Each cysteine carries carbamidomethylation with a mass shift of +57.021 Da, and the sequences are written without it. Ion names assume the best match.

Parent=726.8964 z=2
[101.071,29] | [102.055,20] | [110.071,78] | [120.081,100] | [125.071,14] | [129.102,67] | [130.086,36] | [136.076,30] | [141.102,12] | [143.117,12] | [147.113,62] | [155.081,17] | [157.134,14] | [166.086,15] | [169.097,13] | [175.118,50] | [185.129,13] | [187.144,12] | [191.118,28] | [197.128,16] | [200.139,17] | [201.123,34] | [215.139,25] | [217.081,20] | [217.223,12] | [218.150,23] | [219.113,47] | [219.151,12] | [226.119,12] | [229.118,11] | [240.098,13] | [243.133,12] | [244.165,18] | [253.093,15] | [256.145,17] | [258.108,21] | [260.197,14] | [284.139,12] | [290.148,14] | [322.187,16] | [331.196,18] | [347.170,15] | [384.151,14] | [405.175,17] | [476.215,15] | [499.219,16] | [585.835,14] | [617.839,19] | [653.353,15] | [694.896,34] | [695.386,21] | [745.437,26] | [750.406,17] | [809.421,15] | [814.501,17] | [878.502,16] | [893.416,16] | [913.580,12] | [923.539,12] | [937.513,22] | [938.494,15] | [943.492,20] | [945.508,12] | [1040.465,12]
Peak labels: 102.055: imm(E); 120.081: imm(F); 129.102: y1-H2O; 130.086: y1-NH3; 147.113: y1; 191.118: a2; 219.113: b2; 258.108: internal AAD; 260.197: y2; 290.148: b3; 405.175: b4; 476.215: b5; 617.839: y11²⁺; 653.353: y12²⁺; 694.896: parent-CH4SO²⁺; 750.406: y6; 814.501: y7-CH4SO; 878.502: y7; 945.508: b9
Putative peptide: FAADAVKLETM[Oxidation]IK
How sure: probable
Modifications: oxidation on M11; Calculated monoisotopic mass: 1451.7694 Da; Backbone bonds with an ion: 10 of 12; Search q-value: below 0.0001; Species: Danio rerio; Measured neutral mass: 1451.778 Da

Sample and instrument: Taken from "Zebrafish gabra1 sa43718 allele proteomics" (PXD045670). The sample comes from Danio rerio. Experimental condition: material: whole brain homogenate. Protein digestion was performed with trypsin. Mass spectrometer: Q Exactive.